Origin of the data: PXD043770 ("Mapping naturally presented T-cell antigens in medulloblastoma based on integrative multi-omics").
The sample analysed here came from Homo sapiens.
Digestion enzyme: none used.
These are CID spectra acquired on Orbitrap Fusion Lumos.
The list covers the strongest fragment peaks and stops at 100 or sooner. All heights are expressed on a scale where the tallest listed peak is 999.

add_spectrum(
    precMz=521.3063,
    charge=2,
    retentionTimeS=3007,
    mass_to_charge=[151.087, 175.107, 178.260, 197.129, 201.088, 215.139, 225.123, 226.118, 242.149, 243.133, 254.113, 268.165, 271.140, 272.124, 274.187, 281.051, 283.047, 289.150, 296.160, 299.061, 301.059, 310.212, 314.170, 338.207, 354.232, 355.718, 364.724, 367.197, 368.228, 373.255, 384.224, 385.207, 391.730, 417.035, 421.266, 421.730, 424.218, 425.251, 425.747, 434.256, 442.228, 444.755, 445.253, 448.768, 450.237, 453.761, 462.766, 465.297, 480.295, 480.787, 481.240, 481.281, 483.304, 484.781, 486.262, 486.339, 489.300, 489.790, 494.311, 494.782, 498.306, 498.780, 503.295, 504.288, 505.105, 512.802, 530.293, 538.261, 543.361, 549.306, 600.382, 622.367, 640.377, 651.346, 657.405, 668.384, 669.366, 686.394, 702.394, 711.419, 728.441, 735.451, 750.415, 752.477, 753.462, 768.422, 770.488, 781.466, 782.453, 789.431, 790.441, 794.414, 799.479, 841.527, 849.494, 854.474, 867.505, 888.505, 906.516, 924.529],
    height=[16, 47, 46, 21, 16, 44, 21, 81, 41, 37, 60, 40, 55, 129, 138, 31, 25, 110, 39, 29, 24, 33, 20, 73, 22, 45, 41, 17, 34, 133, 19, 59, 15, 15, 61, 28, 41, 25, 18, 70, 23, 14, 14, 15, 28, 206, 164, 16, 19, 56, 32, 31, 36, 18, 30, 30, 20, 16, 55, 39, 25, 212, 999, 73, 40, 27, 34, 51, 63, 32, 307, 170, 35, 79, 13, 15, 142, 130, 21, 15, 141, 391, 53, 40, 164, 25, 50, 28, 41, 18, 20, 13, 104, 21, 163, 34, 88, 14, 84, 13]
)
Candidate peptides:
1. EAIQGGIVRV: 99%
Elemental formula: C45H80N14O14
Precursor error: +0.2 ppm
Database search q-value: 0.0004
Protein: Platelet endothelial cell adhesion molecule (PECAM1, P16284)
Position in protein: 141-150
Precursor neutral mass: 1040.598 Da
Stretches of unproven order: E1-A2
Interpreted peaks: 274.187 -> y(2) +RV, 373.255 -> y(3) +V, 486.339 -> y(4) +I, 543.361 -> y(5) +G, 600.382 -> y(6) +G, 728.441 -> y(7) +Q, 364.724 -> y(7)^2, 841.527 -> y(8) +I, 421.266 -> y(8)^2, 201.088 -> b(2) +EA, 314.170 -> b(3) +I, 442.228 -> b(4) +Q, 768.422 -> b(8), 924.529 -> b(9) +R, 462.766 -> b(9)^2, 711.419 -> y(7)-NH3, 296.160 -> b(3)-H2O, 424.218 -> b(4)-H2O, 481.240 -> b(5)-H2O, 538.261 -> b(6)-H2O, 651.346 -> b(7)-H2O, 750.415 -> b(8)-H2O, 906.516 -> b(9)-H2O, 453.761 -> b(9)-H2O^2